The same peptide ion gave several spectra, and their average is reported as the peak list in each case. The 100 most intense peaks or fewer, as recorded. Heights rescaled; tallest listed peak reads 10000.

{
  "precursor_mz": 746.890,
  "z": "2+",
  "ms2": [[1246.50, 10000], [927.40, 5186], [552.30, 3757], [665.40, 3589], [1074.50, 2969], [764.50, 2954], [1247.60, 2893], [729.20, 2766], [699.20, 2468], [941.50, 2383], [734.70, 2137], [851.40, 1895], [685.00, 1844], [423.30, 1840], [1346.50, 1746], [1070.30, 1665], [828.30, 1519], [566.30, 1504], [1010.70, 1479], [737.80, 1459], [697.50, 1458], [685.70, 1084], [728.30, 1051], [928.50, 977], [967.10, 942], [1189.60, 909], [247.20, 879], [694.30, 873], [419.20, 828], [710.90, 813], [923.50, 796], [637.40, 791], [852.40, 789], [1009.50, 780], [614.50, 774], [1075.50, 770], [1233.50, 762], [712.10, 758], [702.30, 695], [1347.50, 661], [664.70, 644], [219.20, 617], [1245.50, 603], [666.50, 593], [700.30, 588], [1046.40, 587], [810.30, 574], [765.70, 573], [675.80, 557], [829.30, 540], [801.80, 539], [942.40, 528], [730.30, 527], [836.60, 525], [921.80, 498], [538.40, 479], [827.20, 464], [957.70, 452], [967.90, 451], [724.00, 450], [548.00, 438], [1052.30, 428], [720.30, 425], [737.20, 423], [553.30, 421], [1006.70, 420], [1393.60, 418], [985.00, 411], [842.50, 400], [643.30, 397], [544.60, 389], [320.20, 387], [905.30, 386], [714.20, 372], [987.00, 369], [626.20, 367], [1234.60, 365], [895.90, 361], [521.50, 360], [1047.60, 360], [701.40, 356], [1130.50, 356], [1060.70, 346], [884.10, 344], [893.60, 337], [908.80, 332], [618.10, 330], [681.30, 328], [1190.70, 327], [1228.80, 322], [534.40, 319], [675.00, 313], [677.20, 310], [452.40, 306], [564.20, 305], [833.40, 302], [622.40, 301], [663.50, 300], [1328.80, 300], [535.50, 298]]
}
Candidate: VFGDFYVLEYIK, probability 0.99
Modifications: none; Explained intensity: 60%; Order taken from the database: none
Annotated peaks: {"423.30": "y3+ +YIK", "552.30": "y4+ +E", "665.40": "y5+ +L", "764.50": "y6+ +V", "927.40": "y7+ +Y", "1074.50": "y8+ +F", "1189.60": "y9+ +D", "1246.50": "y10+ +G", "1393.60": "y11+ +F", "697.50": "y11++", "247.20": "b2+ +VF", "419.20": "b4+ +GD", "566.30": "b5+ +F", "729.20": "b6+ +Y", "828.30": "b7+ +V", "941.50": "b8+ +L", "1070.30": "b9+ +E", "1233.50": "b10+ +Y", "1346.50": "b11+ +I", "810.30": "b7-H2O+", "923.50": "b8-H2O+", "219.20": "a2+", "737.80": "precursor-H2O++", "553.30": "y4+ iso1", "666.50": "y5+ iso1", "730.30": "b6+ iso1", "829.30": "b7+ iso1", "928.50": "y7+ iso1", "942.40": "b8+ iso1", "1075.50": "y8+ iso1", "1190.70": "y9+ iso1", "1234.60": "b10+ iso1", "1247.60": "y10+ iso1", "1347.50": "b11+ iso1"}

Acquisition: Source species: Schizosaccharomyces pombe. These are CID spectra. Fragment masses are of low resolution, good to about 0.5 m/z.